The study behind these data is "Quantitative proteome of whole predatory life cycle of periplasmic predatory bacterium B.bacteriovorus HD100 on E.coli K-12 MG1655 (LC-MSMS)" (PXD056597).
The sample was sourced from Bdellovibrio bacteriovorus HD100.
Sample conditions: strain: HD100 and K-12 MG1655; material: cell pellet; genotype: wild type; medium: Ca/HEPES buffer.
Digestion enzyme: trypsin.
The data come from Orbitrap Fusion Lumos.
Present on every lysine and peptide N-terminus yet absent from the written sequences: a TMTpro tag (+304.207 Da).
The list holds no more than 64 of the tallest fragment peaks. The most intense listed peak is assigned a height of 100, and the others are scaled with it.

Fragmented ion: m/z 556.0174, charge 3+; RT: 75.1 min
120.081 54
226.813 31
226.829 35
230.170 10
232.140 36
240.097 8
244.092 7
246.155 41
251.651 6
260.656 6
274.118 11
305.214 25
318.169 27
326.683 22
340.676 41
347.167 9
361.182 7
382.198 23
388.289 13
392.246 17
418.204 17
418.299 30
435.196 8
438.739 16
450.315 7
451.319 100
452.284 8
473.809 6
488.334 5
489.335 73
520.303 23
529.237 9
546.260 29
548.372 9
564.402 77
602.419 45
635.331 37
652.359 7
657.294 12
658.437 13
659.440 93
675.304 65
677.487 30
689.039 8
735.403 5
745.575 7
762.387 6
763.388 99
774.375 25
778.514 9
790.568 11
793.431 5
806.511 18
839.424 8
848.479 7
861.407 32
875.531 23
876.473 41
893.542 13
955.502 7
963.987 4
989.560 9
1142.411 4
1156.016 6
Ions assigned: 451.319 y1, 763.388 b4, 564.402 y2, 876.473 b5, 635.331 b3, 677.487 y3, 305.214 tag ion, 520.303 b2, 392.246 b1, 790.568 y4, 989.560 b6, 848.479 a5
Top hit: SQDQLLLIK [99%]
Modified residues: only the fixed ones | Molecular formula: C63[13C]14H134N14[15N]4O21 | Share of listed intensity explained: 32% | Cleavages seen: 8 of 8 | Source protein: Peptidase C45 hydrolase domain-containing protein (Bd1988, Q6MLL9) | Organism: Bdellovibrio bacteriovorus | Observed mass: 1665.030 Da | Order taken from the database: none
Probably mixed in: LALGFSVEQADGR, 3+, precursor 556.31. Ions: 232.140 y2, 347.167 y3, 418.204 y4, 489.335 b2, 546.260 y5, 602.419 b3, 659.440 b4, 675.304 y6, 774.375 y7, 806.511 b5, 861.407 y8, 893.542 b6